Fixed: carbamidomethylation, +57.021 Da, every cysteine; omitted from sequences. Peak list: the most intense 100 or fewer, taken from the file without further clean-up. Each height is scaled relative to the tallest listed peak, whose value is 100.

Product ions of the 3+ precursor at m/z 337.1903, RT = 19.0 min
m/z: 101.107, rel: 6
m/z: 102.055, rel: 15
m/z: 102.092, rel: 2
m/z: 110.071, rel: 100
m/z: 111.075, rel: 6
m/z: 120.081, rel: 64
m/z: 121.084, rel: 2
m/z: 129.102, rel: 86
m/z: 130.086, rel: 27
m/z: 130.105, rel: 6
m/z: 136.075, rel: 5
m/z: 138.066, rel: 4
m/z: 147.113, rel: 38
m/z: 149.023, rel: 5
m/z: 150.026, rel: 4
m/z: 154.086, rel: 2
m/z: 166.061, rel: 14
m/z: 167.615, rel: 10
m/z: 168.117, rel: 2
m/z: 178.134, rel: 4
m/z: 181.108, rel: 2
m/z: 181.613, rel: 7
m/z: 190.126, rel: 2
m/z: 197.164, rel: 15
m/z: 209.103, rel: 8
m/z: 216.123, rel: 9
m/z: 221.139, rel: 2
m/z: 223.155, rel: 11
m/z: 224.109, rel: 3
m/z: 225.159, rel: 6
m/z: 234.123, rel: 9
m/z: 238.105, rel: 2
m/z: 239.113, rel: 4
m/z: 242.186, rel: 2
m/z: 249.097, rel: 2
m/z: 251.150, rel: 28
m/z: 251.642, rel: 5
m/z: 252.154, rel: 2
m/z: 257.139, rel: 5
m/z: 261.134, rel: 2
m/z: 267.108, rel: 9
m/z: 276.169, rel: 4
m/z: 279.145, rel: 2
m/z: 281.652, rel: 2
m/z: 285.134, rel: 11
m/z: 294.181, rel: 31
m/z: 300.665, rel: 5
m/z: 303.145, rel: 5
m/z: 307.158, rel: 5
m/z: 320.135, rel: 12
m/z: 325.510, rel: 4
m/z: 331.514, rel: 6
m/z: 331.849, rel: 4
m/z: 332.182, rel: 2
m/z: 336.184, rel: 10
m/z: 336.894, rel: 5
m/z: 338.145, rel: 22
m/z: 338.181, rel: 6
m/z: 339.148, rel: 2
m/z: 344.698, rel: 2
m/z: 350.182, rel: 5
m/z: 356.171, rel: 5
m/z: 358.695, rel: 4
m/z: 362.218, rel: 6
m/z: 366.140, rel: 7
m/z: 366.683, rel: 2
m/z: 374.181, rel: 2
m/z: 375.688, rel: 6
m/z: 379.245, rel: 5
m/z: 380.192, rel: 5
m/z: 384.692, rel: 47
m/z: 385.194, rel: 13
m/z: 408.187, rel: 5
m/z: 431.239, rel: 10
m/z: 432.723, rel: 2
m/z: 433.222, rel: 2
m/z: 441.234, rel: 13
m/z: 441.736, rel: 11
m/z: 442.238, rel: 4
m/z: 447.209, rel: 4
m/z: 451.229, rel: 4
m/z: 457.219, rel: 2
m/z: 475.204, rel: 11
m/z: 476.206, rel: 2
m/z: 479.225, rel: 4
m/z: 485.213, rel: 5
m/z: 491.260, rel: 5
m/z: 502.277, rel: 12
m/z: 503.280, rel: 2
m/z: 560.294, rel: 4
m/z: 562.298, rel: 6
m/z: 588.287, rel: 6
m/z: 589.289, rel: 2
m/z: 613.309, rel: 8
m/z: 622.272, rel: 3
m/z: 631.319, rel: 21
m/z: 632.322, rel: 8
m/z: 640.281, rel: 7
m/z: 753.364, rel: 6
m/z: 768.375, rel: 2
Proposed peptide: KLHEAHFK
Assignment confidence: 99%
Other contenders: none close
Mods: none
Formula: C47H72N14O11
Explained intensity: 81%
Protein: Nucleolar and spindle-associated protein 1 (NUSAP1, Q9BXS6)
Location: 187-194
Order taken from the database: none
Identified fragments:
| m/z | ion |
|---|---|
| 147.113 | y1 |
| 294.181 | y2 |
| 431.239 | y3 |
| 216.123 | y3++ |
| 502.277 | y4 |
| 251.642 | y4++ |
| 631.319 | y5 |
| 768.375 | y6 |
| 384.692 | y6++ |
| 441.234 | y7++ |
| 242.186 | b2 |
| 379.245 | b3 |
| 190.126 | b3++ |
| 358.695 | b6++ |
| 129.102 | y1-H2O |
| 130.086 | y1-NH3 |
| 276.169 | y2-H2O |
| 613.309 | y5-H2O |
| 307.158 | y5-H2O++ |
| 375.688 | y6-H2O++ |
| 432.723 | y7-NH3++ |
| 225.159 | b2-NH3 |
| 362.218 | b3-NH3 |
| 181.613 | b3-NH3++ |
| 491.260 | b4-NH3 |
| 562.298 | b5-NH3 |
| 281.652 | b5-NH3++ |
| 350.182 | b6-NH3++ |
| 101.107 | a1 |
| 331.514 | p-NH3+++ |
| 181.108 | internal-AH-CO |
| 209.103 | internal-AH |
| 223.155 | internal-LH-CO |
| 239.113 | internal-HE-CO |
| 249.097 | internal-HE-H2O |
| 251.150 | internal-LH |
| 257.139 | internal-HF-CO |
| 267.108 | internal-HE |
| 285.134 | internal-HF |
| 320.135 | internal-HEA-H2O |
| 338.145 | internal-HEA |
| 356.171 | internal-AHF |
| 380.192 | internal-LHE |
| 451.229 | internal-LHEA |
| 475.204 | internal-HEAH |
| 485.213 | internal-EAHF |
| 102.055 | imm(E) |
| 110.071 | imm(H) |
| 120.081 | imm(F) |
| 111.075 | imm(H) isotope |
| 121.084 | imm(F) isotope |
| 130.105 | y1-H2O isotope |
| 252.154 | internal-LH isotope |
| 331.849 | p-NH3+++ isotope |
| 332.182 | p-NH3+++ 2nd isotope |
| 339.148 | internal-HEA isotope |
| 385.194 | y6++ isotope |
| 433.222 | y7-NH3++ isotope |
| 441.736 | y7++ isotope |
| 442.238 | y7++ 2nd isotope |
| 476.206 | internal-HEAH isotope |
| 503.280 | y4 isotope |
| 632.322 | y5 isotope |

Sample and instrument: The biological source of the sample is Homo sapiens. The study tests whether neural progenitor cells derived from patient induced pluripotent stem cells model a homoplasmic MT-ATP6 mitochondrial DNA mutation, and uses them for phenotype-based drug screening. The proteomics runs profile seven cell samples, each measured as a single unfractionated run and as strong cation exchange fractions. Recorded for this sample: method: strong cation exchange fractionation; extract: strong cation exchange peptide fraction; fraction: SCX fraction X. Peptides were generated by digestion with trypsin. Fragmented by HCD.